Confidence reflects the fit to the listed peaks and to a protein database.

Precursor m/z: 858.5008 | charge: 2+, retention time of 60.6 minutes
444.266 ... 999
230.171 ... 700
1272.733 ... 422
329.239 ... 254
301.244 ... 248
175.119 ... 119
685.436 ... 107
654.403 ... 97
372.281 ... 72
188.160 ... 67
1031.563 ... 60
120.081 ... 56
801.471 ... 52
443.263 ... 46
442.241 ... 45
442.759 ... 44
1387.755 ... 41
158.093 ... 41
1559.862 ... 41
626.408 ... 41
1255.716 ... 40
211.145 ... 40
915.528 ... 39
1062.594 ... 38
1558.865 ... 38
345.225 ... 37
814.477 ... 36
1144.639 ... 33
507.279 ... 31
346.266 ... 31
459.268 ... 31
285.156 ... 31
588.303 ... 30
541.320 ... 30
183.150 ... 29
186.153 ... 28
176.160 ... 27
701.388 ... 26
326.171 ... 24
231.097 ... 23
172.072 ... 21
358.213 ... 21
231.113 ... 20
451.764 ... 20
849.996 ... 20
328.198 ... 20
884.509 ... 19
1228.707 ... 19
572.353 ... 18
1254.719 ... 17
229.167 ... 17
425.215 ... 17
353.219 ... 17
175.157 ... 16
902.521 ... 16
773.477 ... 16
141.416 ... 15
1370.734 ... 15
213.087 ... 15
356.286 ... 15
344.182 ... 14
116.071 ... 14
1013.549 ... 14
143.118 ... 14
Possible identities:
  [TMT6plex]-VDPLFTELLNGIR - 99%
Formula: C76[13C]4H131N18[15N]O22; Calculated monoisotopic mass: 1714.9821 Da; Error: +2.9 ppm; Intensity explained: 86%; Backbone bonds with an ion: 11 of 12; Protein's organism: Mus musculus; Measured neutral mass: 1714.987 Da; Stretches of unproven order: G11-I12
Fragment matches: 120.081 imm. F | 158.093 y1-17 | 172.072 NG internal | 175.119 y1 | 183.150 PL-28 internal | 211.145 PL internal | 213.087 DP internal | 230.171 whole tag | 231.097 TE internal | 285.156 LNG internal | 301.244 a1 | 326.171 DPL internal | 328.198 y3-17 | 329.239 b1 | 344.182 TEL internal | 345.225 y3 | 358.213 PLF internal | 442.241 y4-17 | 444.266 b2 | 459.268 y4 | 541.320 b3 | 572.353 y5 | 588.303 PLFTE internal | 626.408 a4 | 654.403 b4 | 685.436 y6 | 701.388 PLFTEL internal | 773.477 a5 | 801.471 b5 | 814.477 y7 | 884.509 b6-18 | 902.521 b6 | 915.528 y8 | 1013.549 b7-18 | 1031.563 b7 | 1062.594 y9 | 1144.639 b8 | 1254.719 y11-18 | 1255.716 y11-17 | 1272.733 y11 | 1370.734 y12-17 | 1387.755 y12

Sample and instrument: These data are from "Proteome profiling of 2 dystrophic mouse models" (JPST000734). The sample material stems from Mus musculus. The sample: strain: C57BL/6 background; material: tibialis anterior muscle; health: mixed: healthy and Duchenne muscular dystrophy models; multiplexed genotypes: wild type, mdx, mdx52 (3 mice each); fraction: IEF fraction 32. The protease used was trypsin. Peptides were fragmented with HCD and the spectra were recorded on Q Exactive.